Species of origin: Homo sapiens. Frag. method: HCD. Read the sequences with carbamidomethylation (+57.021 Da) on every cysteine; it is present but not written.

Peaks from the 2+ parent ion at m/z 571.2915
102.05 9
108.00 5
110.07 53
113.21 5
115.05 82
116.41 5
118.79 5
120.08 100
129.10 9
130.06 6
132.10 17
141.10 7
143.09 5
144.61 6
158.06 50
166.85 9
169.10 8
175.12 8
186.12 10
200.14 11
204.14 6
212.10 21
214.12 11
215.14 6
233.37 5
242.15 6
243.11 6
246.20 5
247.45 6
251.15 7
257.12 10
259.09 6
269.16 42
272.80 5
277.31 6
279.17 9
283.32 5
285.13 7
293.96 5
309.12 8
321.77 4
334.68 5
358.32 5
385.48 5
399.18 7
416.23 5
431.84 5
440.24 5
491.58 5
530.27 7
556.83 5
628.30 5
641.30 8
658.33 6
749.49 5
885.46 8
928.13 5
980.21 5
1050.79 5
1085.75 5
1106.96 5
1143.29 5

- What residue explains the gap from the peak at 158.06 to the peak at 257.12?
  The spacing comes out at 99.06. That corresponds to valine (V), residue mass 99.07.

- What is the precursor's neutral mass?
  Using (m/z − 1.00728) × 2, the mass is 1140.568 Da.

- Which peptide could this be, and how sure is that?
  (+43.01)-NVNIQNFHI
ID confidence: near certain, 99%

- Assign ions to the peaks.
  y1 132.10, y2 269.16, y3 416.23, y4 530.27, y5 658.33, y7 885.46, b1 158.06, b2 257.12, y2-H2O 251.15, y5-NH3 641.30, a1 130.06, int. VN-CO 186.12, int. VN 214.12, int. IQ 242.15, int. QN 243.11, int. FH 285.13, int. NFH 399.18, imm(H) 110.07, imm(F) 120.08

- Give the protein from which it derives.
  Alpha-actinin-1 (ACTN1, P12814), residues 163 to 171.

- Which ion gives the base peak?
  You are looking at imm(F) at m/z 120.08, which corresponds to the immonium ion of phenylalanine.